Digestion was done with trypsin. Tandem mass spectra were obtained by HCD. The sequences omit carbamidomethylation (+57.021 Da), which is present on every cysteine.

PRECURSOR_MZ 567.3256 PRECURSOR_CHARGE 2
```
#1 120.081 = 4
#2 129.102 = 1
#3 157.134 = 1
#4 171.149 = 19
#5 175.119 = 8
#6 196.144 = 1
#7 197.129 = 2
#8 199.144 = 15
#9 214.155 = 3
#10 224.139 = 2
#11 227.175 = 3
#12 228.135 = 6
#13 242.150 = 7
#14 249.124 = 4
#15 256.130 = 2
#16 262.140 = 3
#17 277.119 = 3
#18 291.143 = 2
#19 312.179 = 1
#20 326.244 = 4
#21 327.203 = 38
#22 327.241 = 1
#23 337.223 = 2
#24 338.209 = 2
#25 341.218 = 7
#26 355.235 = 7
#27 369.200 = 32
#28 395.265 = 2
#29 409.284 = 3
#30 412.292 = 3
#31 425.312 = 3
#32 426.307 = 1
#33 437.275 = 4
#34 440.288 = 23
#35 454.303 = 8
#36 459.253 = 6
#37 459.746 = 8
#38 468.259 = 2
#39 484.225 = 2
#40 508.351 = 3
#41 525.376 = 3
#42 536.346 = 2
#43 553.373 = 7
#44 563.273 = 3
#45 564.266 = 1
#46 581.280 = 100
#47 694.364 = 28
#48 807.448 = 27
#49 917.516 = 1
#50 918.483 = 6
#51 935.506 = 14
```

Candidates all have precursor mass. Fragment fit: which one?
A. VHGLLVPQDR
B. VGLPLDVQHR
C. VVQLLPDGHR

C; VVQLLPDGHR. b and y ions matched in the spectrum: 1 for A, 2 for B and 14 for C.

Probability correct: 99%
Marked peaks:
175.12  y1
312.18  y2
369.20  y3
484.23  y4
581.28  y5
291.14  y5(2+)
694.36  y6
807.45  y7
935.51  y8
468.26  y8(2+)
199.14  b2
327.20  b3
440.29  b4
553.37  b5
563.27  y5-18
918.48  y8-17
459.25  y8-18(2+)
459.75  y8-17(2+)
536.35  b5-17
171.15  a2
412.29  a4
525.38  a5
214.16  QL-28 internal
227.18  LL internal
228.14  VQ internal
242.15  QL internal
341.22  VQL internal
355.24  QLL internal
454.30  VQLL internal